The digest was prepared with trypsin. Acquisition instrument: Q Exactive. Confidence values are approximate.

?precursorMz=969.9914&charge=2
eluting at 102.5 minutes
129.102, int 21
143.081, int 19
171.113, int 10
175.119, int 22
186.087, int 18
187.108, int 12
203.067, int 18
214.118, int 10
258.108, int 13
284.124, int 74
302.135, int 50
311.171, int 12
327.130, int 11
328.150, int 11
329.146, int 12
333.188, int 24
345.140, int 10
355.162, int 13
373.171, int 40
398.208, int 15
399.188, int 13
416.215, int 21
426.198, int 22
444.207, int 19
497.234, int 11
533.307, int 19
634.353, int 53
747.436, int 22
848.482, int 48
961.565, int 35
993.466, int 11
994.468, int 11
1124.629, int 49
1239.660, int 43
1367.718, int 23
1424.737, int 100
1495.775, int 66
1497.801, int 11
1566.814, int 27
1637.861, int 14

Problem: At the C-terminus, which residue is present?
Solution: R, that is, arginine.

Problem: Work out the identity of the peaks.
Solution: 175.119 = y_1 +R, 333.188 = y_3 +SA, 533.307 = y_5 +SL, 634.353 = y_6 +T, 747.436 = y_7 +I, 848.482 = y_8 +T, 961.565 = y_9 +L, 1124.629 = y_10 +Y, 1239.660 = y_11 +D, 1367.718 = y_12 +Q, 1424.737 = y_13 +G, 1495.775 = y_14 +A, 1566.814 = y_15 +A, 1637.861 = y_16 +A, 203.067 = b_2 +DS, 302.135 = b_3 +V, 373.171 = b_4 +A, 444.207 = b_5 +A, 284.124 = b_3-H2O, 355.162 = b_4-H2O, 426.198 = b_5-H2O, 497.234 = b_6-H2O, 416.215 = a_5, 143.081 = internal-AA, 171.113 = internal-VA, 186.087 = internal-GQ, 187.108 = internal-SV, 214.118 = internal-AAA

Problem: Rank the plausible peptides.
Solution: DSVAAAGQDYLTITSLSAR [near certain]

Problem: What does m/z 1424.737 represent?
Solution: Peak at m/z 1424.737, assigned y_13: the last 13 residues (GQDYLTITSLSAR), charge 1+.

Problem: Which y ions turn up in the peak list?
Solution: y1, y3, y5, y6, y7, y8, y9, y10, y11, y12, y13, y14, y15 and y16.

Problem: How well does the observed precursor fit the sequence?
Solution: From the calculated m/z, 969.9920, an error of -0.6 ppm follows.